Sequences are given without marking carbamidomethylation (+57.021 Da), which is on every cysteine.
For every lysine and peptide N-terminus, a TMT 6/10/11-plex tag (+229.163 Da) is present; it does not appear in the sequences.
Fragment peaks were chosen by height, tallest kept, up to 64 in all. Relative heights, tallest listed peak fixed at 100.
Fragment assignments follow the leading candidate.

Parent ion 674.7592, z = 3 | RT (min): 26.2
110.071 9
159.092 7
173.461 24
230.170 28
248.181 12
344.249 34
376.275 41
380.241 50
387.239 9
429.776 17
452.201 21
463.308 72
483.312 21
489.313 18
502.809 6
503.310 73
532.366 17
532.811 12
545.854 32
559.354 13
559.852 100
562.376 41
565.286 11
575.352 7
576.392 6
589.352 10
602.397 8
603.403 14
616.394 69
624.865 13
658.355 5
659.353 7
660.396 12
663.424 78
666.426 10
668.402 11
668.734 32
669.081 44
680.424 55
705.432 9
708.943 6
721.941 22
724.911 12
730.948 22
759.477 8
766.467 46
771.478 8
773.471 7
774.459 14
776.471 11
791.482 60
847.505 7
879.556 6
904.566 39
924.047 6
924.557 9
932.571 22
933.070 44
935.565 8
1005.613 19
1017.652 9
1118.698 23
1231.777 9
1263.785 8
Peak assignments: {"376.275": "y1", "463.308": "y2", "562.376": "y3", "663.424": "y4", "791.482": "y5", "904.566": "y6", "1017.652": "y7", "1263.785": "y9", "759.477": "b3", "380.241": "b3(2+)", "429.776": "b4(2+)", "1005.613": "b5", "503.310": "b5(2+)", "1118.698": "b6", "559.852": "b6(2+)", "1231.777": "b7", "616.394": "b7(2+)", "680.424": "b8(2+)", "730.948": "b9(2+)", "773.471": "y5-18", "774.459": "y5-17", "387.239": "y5-18(2+)", "721.941": "b9-18(2+)", "771.478": "b10-18(2+)", "669.081": "precursor-17(3+)", "230.170": "cleaved tag"}
Likeliest peptide: GKDVFIIQTVSK
Match confidence: 99%
Modified residues: only the fixed ones
Chemical formula: C85[13C]12H163N18[15N]3O24
Calculated mass: 2021.2493 Da
Bonds covered: 9 of 11
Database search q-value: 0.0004
Order taken from the database: G1-D3

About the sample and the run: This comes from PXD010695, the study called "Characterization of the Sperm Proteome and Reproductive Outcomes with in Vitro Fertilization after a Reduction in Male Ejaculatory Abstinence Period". This sample is of Homo sapiens origin. Sample details: material: sperm from semen; clinical group: normal. enzyme=trypsin. Instrument: Orbitrap Fusion, HCD.